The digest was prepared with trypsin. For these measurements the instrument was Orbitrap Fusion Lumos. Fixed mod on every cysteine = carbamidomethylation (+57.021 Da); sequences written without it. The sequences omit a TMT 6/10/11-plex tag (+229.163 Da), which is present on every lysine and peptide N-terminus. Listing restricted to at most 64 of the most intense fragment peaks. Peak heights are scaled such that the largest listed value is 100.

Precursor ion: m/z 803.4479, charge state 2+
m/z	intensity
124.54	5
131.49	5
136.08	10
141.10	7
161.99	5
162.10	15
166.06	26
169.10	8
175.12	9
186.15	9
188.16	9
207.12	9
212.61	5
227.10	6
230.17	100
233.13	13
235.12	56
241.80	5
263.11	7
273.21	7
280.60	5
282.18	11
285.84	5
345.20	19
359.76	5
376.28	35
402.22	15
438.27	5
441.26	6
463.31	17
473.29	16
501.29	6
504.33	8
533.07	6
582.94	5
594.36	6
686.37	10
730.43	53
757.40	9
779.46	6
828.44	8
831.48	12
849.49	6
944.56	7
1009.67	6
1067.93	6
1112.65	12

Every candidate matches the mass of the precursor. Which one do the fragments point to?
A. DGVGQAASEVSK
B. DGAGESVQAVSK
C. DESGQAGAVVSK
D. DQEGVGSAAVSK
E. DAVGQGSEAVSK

A. The counts of b and y ions that match are 9 for A, 4 for B, 3 for C, 3 for D and 5 for E.

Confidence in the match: 99%
Ions assigned: 230.17 -> tag ion, 376.28 -> y1, 345.20 -> b1, 463.31 -> y2, 473.29 -> a3, 402.22 -> b2, 831.48 -> y6-H2O, 686.37 -> b5, 757.40 -> b6, 828.44 -> b7, 849.49 -> y6, 501.29 -> b3